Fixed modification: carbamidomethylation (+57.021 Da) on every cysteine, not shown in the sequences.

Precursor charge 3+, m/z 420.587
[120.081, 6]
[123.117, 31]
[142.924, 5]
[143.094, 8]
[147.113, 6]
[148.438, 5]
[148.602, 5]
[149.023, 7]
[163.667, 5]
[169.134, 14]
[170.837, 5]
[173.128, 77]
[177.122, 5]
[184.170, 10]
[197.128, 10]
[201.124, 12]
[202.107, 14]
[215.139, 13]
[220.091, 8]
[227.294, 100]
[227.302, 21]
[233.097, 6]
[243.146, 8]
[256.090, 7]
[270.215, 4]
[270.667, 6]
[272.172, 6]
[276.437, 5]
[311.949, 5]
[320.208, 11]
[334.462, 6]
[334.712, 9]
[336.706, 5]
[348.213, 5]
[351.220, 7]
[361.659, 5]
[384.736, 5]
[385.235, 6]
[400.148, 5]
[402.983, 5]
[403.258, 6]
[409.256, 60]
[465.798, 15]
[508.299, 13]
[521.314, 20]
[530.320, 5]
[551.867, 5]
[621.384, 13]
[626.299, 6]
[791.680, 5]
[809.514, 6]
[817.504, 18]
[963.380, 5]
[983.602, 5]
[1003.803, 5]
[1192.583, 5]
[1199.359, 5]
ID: SLELPVLHVPR
Match confidence: confident, 99%
Modified residues: none
Calculated mass: 1258.7398 Da
Backbone bonds with an ion: 6 of 10
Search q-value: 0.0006
Neutral mass: 1258.739 Da
Fragment ions: 173.13 [a2], 409.26 [y7++], 521.31 [y9-H2O++], 817.50 [y7], 465.80 [y8++], 508.30 [y4], 621.38 [y5], 201.12 [b2], 272.17 [y2], 530.32 [y9++]

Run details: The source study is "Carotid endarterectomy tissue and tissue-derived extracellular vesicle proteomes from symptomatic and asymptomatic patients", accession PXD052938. The sample derives from Homo sapiens. Peptides were produced with trypsin as the protease. MS2 spectra: HCD, acquired on Orbitrap Exploris 480.